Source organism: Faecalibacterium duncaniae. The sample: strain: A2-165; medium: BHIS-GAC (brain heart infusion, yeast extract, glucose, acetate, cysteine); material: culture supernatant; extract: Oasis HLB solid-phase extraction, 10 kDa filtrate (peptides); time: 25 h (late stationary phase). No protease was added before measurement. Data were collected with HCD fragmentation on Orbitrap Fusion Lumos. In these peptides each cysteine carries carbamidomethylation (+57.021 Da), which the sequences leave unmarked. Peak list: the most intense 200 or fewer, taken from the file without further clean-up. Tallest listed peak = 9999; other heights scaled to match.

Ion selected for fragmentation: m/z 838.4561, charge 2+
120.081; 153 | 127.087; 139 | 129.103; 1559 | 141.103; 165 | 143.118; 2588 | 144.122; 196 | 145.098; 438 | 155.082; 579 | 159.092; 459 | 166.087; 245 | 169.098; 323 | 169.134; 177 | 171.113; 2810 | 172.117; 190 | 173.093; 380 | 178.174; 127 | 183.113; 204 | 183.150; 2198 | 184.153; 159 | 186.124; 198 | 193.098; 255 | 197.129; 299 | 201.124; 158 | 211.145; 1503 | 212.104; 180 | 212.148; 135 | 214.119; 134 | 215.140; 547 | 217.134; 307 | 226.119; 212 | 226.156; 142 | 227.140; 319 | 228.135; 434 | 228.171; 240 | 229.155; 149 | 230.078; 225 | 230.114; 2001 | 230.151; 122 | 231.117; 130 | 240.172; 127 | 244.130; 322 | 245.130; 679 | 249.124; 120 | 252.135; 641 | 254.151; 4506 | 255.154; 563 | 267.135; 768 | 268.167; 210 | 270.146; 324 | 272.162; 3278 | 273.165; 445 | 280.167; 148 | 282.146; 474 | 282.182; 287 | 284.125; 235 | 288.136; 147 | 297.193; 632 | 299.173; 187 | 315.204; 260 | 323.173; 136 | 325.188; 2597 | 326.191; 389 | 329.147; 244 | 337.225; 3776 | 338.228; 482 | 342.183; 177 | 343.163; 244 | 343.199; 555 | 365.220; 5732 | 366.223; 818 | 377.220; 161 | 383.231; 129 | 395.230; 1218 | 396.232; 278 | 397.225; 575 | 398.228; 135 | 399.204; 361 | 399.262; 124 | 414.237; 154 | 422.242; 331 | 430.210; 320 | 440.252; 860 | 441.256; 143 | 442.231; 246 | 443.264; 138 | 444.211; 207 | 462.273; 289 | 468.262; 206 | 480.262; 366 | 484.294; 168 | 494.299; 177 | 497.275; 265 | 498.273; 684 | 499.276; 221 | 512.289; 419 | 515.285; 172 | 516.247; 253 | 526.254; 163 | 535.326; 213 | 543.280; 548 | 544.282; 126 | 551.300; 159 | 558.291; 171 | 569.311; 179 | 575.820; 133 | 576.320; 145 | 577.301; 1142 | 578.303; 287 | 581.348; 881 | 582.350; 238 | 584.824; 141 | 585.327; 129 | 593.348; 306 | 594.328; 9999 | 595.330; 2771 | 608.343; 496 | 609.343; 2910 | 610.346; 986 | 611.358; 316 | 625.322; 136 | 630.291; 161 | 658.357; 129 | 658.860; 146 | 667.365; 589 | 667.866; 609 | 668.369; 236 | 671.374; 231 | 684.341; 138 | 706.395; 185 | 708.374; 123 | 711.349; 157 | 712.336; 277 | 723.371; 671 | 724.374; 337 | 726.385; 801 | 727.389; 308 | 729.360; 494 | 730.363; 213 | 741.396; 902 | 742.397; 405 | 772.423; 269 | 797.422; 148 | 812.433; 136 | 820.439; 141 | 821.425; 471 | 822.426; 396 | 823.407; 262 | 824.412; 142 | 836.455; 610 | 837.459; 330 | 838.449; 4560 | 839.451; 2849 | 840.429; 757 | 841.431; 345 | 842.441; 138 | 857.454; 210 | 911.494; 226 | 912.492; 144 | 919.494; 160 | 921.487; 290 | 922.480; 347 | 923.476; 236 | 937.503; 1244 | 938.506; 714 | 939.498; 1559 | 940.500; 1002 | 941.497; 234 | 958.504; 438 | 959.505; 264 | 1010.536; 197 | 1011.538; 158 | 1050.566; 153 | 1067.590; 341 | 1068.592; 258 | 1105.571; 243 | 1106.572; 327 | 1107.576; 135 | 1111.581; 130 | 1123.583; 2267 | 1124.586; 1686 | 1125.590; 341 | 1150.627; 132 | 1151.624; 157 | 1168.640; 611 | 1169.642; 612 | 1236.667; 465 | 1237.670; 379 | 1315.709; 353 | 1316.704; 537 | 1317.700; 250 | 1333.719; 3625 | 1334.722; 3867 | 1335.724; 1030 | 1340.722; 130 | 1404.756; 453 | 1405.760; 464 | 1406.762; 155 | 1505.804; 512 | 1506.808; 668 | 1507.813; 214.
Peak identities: imm F = 120.081; a2+ = 143.118; a2+ 13C = 144.122; imm W = 159.092; y1+ = 166.087; b2+ = 171.113; b2+ 13C = 172.117; y2-H2O+ = 249.124; internal TAP-H2O = 252.135; b3-H2O+ = 254.151; b3-H2O+ 13C = 255.154; y2+ = 267.135; internal TAP = 270.146; b3+ = 272.162; b3+ 13C = 273.165; internal API = 282.182; a4+ = 315.204; b4-H2O+ = 325.188; b4-H2O+ 13C = 326.191; internal DNV = 329.147; internal LDN = 343.163; b4+ = 343.199; y3-H2O+ = 377.220; internal TAPI = 383.231; y3+ = 395.230; y3+ 13C = 396.232; internal PIW = 397.225; internal PIW 13C = 398.228; b5-H2O+ = 422.242; b5+ = 440.252; b5+ 13C = 441.256; internal LDNV = 442.231; internal NVKT = 443.264; internal TLDN = 444.211; internal APIW = 468.262; y4+ = 494.299; internal PIWT = 498.273; internal PIWT 13C = 499.276; internal WTLD = 516.247; b6-H2O+ = 535.326; y5+ = 608.343; internal PIWTL = 611.358; y11-H2O++ = 658.357; y11-H2O++ 13C = 658.860; y11++ = 667.365; y11++ 13C = 667.866; y11++ 13C2 = 668.369; y6+ = 723.371; y6+ 13C = 724.374; internal PIWTLD = 726.385; internal PIWTLD 13C = 727.389; y7+ = 836.455; y7+ 13C = 837.459; y8-H2O+ = 919.494; y8+ = 937.503; y8+ 13C = 938.506; b10-H2O+ = 1050.566; y9-H2O+ = 1105.571; y9-H2O+ 13C = 1106.572; y9-H2O+ 13C2 = 1107.576; y9+ = 1123.583; y9+ 13C = 1124.586; y9+ 13C2 = 1125.590; y10+ = 1236.667; y10+ 13C = 1237.670; y11-H2O+ = 1315.709; y11-NH3+ = 1316.704; y11-NH3+ 13C = 1317.700; y11+ = 1333.719; y11+ 13C = 1334.722; y11+ 13C2 = 1335.724; y12+ = 1404.756; y12+ 13C = 1405.760; y12+ 13C2 = 1406.762; y13+ = 1505.804; y13+ 13C = 1506.808; y13+ 13C2 = 1507.813
Peptide: AVTAPIWTLDNVKTF
Match confidence: almost certain
Elemental formula: C79H122N18O22
Calculated mass: 1674.8981 Da
Precursor error: -0.3 ppm
Explained intensity: 42%
Bond coverage: 13 of 14
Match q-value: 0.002
Protein: Microbial anti-inflammatory molecule (FAEPRAA2165_01342, C7H4X2)
Organism: Faecalibacterium duncaniae
Precursor neutral mass: 1674.898 Da
Residues whose order the peaks leave open: A1-V2